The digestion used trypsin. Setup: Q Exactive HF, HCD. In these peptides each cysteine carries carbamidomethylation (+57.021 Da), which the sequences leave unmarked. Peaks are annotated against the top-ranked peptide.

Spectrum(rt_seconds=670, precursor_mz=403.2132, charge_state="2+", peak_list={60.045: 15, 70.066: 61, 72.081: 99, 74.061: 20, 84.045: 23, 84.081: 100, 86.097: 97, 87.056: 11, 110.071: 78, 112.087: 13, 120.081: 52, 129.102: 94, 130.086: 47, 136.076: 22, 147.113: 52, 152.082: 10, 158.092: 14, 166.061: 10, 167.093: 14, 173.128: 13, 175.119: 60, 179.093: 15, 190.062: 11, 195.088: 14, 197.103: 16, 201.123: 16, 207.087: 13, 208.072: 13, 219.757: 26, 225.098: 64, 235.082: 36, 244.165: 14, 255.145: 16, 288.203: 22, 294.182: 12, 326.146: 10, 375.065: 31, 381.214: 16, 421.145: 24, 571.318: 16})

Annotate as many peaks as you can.
y1 +K = 147.113, y2 +F = 294.182, y3 +S = 381.214, b2 +SH = 225.098, b3 +T = 326.146, y1-18 = 129.102, y1-17 = 130.086, b2-18 = 207.087, a1 = 60.045, a2 = 197.103, imm(V) = 72.081, imm(T) = 74.061, imm(K-17) = 84.081, imm(H) = 110.071, imm(F) = 120.081

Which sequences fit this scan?
SHTVSFK
Estimated confidence: secure, 98%

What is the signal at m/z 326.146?
That's b3 at m/z 326.146, in other words the first 3 residues (SHT), charge 1+.

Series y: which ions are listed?
y1, y2 and y3.

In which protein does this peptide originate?
Glutamine--tRNA ligase (GLN4, P13188), residues 645 to 651.